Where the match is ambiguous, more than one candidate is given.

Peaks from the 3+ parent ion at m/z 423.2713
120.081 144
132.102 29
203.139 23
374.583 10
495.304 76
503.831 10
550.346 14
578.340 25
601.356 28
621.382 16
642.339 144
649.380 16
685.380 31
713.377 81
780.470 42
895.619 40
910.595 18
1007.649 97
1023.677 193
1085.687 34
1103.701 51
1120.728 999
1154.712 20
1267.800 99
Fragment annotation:
| m/z | ion |
|---|---|
| 132.102 | y1 |
| 895.619 | y7 |
| 1023.677 | y8 |
| 1120.728 | y9 |
| 503.831 | y8-17^2 |
| 1103.701 | y9-17 |
| 1267.800 | parent |
| 120.081 | Imm-F |
Suggested sequence: FPQKLRPRLL
ID confidence: probable
Not ruled out: none close
Elemental formula: C60H102N18O12; Mass error: -0.3 ppm; Matched intensity: 70%; Cleavages seen: 4 of 9; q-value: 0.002; Source protein: Sacsin (SACS, Q9NZJ4); Location: 3965-3974; Taxon: Homo sapiens; Measured neutral mass: 1266.792 Da; Residues the ladder does not order: K4-L9

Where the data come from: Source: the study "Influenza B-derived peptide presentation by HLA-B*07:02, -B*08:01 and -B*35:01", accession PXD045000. Sample from Homo sapiens. Digestion: none; peptides measured without protease treatment. Instrument of acquisition: Q Exactive.